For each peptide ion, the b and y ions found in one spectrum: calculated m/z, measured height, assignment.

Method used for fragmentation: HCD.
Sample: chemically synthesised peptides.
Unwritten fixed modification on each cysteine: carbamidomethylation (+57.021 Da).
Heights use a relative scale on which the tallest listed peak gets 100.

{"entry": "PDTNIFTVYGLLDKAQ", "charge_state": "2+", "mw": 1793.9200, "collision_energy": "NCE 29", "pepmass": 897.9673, "ms2": [[147.076, 15.0, "y1"], [213.087, 29.0, "b2"], [218.114, 13.0, "y2"], [314.135, 31.0, "b3"], [346.208, 28.0, "y3"], [428.178, 73.0, "b4"], [461.235, 33.0, "y4"], [541.262, 83.0, "b5"], [574.320, 35.0, "y5"], [687.404, 11.0, "y6"], [688.330, 30.0, "b6"], [744.425, 51.0, "y7"], [789.378, 15.0, "b7"], [824.933, 16.0, "b15²⁺"], [888.446, 15.0, "b8"], [907.488, 80.0, "y8"], [1006.557, 29.0, "y9"], [1051.510, 10.0, "b9"], [1107.604, 56.0, "y10"], [1221.615, 9.0, "b11"], [1254.673, 100.0, "y11"], [1334.699, 6.0, "b12"], [1367.757, 15.0, "y12"], [1449.726, 5.0, "b13"], [1481.800, 9.0, "y13"], [1582.848, 8.0, "y14"], [1648.858, 5.0, "b15"], [1697.875, 6.0, "y15"]]}

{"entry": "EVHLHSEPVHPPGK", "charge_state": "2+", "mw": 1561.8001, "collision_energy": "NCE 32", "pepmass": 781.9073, "ms2": [[301.187, 21.0, "y3"], [366.177, 40.0, "b3"], [398.240, 100.0, "y4"], [479.261, 11.0, "b4"], [616.320, 9.0, "b5"], [731.420, 11.0, "y7"], [832.395, 14.0, "b7"], [947.495, 10.0, "y9"], [1028.516, 9.0, "b9"], [1084.553, 26.0, "y10"], [1165.575, 28.0, "b10"], [1197.637, 9.0, "y11"]]}

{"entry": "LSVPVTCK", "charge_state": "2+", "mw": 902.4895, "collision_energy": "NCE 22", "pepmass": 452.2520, "ms2": [[201.123, 15.0, "b2"], [300.192, 4.0, "b3"], [302.660, 20.0, "y5²⁺"], [307.143, 1.0, "y2"], [352.194, 17.0, "y6²⁺"], [408.191, 3.0, "y3"], [507.260, 2.0, "y4"], [604.312, 100.0, "y5"], [703.381, 15.0, "y6"], [790.413, 11.0, "y7"]]}

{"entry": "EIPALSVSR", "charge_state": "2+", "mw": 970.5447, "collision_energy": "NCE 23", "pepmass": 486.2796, "ms2": [[243.134, 6.0, "b2"], [365.216, 100.0, "y7²⁺"], [448.251, 5.0, "y4"], [561.336, 4.0, "y5"], [632.373, 2.0, "y6"], [729.425, 23.0, "y7"]]}

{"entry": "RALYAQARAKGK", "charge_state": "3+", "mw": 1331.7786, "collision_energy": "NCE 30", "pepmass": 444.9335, "ms2": [[147.113, 21.0, "y1"], [204.134, 29.0, "y2"], [228.146, 3.0, "b2"], [288.169, 9.0, "b5²⁺"], [341.230, 31.0, "b3"], [403.266, 3.0, "y4"], [465.767, 17.0, "b8²⁺"], [501.286, 6.0, "b9²⁺"], [504.293, 42.0, "b4"], [565.333, 100.0, "b10²⁺"], [575.330, 29.0, "b5"], [588.846, 4.0, "y11²⁺"], [593.844, 53.0, "b11²⁺"], [630.405, 17.0, "y6"], [703.389, 5.0, "b6"], [758.463, 10.0, "y7"], [829.500, 8.0, "y8"], [992.564, 6.0, "y9"]]}

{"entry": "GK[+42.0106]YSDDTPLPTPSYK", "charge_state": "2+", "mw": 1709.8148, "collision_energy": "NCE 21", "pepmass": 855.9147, "ms2": [[147.113, 6.0, "y1"], [228.134, 80.0, "b2"], [310.176, 5.0, "y2"], [391.198, 40.0, "b3"], [397.208, 2.0, "y3"], [478.230, 10.0, "b4"], [494.261, 75.0, "y4"], [593.257, 11.0, "b5"], [595.309, 5.0, "y5"], [692.361, 100.0, "y6"], [708.284, 14.0, "b6"], [742.351, 23.0, "y13²⁺"], [805.445, 4.0, "y7"], [809.331, 49.0, "b7"], [827.404, 4.0, "y14²⁺"], [902.498, 94.0, "y8"], [906.384, 1.0, "b8"], [1003.546, 23.0, "y9"], [1019.468, 50.0, "b9"], [1116.521, 2.0, "b10"], [1118.573, 17.0, "y10"], [1217.568, 40.0, "b11"], [1233.600, 20.0, "y11"], [1320.632, 61.0, "y12"], [1401.653, 4.0, "b13"], [1483.695, 60.0, "y13"], [1564.717, 6.0, "b14"]]}

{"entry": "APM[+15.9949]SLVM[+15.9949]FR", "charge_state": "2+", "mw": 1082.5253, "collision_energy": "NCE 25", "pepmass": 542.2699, "ms2": [[169.097, 7.0, "b2"], [175.119, 2.0, "y1"], [316.133, 3.0, "b3"], [322.187, 3.0, "y2"], [403.165, 4.0, "b4"], [458.225, 14.0, "y7²⁺"], [469.223, 8.0, "y3"], [506.751, 100.0, "y8²⁺"], [516.249, 8.0, "b5"], [568.291, 26.0, "y4"], [615.317, 3.0, "b6"], [681.375, 7.0, "y5"], [762.352, 1.0, "b7"], [768.407, 25.0, "y6"], [915.443, 19.0, "y7"]]}

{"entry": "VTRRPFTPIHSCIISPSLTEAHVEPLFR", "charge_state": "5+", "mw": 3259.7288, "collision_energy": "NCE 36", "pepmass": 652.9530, "ms2": [[175.119, 45.3, "y1"], [201.123, 22.1, "b2"], [257.166, 7.4, "b4²⁺"], [402.568, 30.5, "b10³⁺"], [429.751, 7.4, "b7²⁺"], [431.579, 34.7, "b11³⁺"], [449.251, 24.2, "y7²⁺"], [478.277, 5.3, "b8²⁺"], [484.769, 6.3, "y8²⁺"], [484.922, 66.3, "b12³⁺"], [499.268, 8.4, "y13³⁺"], [522.617, 13.7, "b13³⁺"], [528.279, 4.2, "y14³⁺"], [532.324, 100.0, "y4"], [534.819, 95.8, "b9²⁺"], [549.291, 5.3, "y9²⁺"], [560.312, 7.4, "b14³⁺"], [589.323, 34.7, "b15³⁺"], [599.814, 20.0, "y10²⁺"], [603.349, 47.4, "b10²⁺"], [621.673, 5.3, "b16³⁺"], [646.865, 26.3, "b11²⁺"], [656.356, 12.6, "y11²⁺"], [661.367, 61.0, "y5"], [699.872, 23.2, "y12²⁺"], [726.880, 35.8, "b12²⁺"], [748.399, 46.3, "y13²⁺"], [760.435, 66.3, "y6"], [783.422, 33.7, "b13²⁺"], [791.915, 24.2, "y14²⁺"], [835.437, 6.3, "y22³⁺"], [839.964, 21.1, "b14²⁺"], [883.480, 10.5, "b15²⁺"], [884.460, 10.5, "y23³⁺"], [897.494, 61.0, "y7"], [968.531, 43.2, "y8"], [975.523, 5.3, "b17²⁺"], [1097.574, 26.3, "y9"], [1198.621, 31.6, "y10"], [1311.706, 5.3, "y11"], [1398.738, 8.4, "y12"]]}

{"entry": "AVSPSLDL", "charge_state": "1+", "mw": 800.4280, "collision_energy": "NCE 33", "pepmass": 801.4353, "ms2": [[132.102, 1.0, "y1"], [171.113, 14.0, "b2"], [247.129, 15.0, "y2"], [258.145, 12.0, "b3"], [360.213, 9.0, "y3"], [442.230, 5.0, "b5"], [447.245, 5.0, "y4"], [544.298, 100.0, "y5"], [555.314, 6.0, "b6"], [631.330, 34.0, "y6"], [670.341, 2.0, "b7"]]}